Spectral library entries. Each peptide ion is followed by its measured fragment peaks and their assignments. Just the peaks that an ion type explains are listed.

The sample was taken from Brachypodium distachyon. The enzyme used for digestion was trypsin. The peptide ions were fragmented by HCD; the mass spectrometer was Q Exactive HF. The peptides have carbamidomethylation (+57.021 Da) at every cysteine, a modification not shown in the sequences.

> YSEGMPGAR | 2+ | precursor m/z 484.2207
136.076 <100%> imm Y;
155.081 <4%> int(PG);
158.093 <4%> y1-NH3+;
175.119 <16%> y1+;
223.108 <22%> a2+;
226.119 <4%> int(PGA);
233.092 <7%> b2-H2O+;
246.155 <4%> y2+;
251.103 <8%> b2+;
274.103 <4%> int(SEG);
383.204 <8%> y4-NH3+;
400.231 <33%> y4+;
588.291 <21%> y6+;
699.327 <3%> y7-H2O+;
717.334 <23%> y7+;
804.364 <20%> y8+
Confidence: confident, 99%

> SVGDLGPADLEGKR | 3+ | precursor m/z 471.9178
112.087 <5%> imm R-NH3;
127.086 <14%> int(GP-CO);
155.081 <13%> int(GP);
158.093 <8%> y1-NH3+;
159.113 <100%> a2+;
169.097 <6%> b2-H2O+;
175.119 <45%> y1+;
187.108 <22%> b2+;
215.139 <7%> int(LE-CO);
226.119 <4%> b3-H2O+;
243.135 <5%> int(LE);
284.124 <6%> int(PAD);
341.147 <6%> b4-H2O+;
360.235 <6%> y3+;
443.243 <7%> y8++;
489.278 <7%> y4+;
602.364 <20%> y5+;
655.341 <68%> y13-NH3++;
699.381 <49%> y6-H2O+;
717.385 <24%> y6+;
788.425 <10%> y7+;
885.478 <9%> y8+;
942.502 <9%> y9+
Confidence: confident, 99%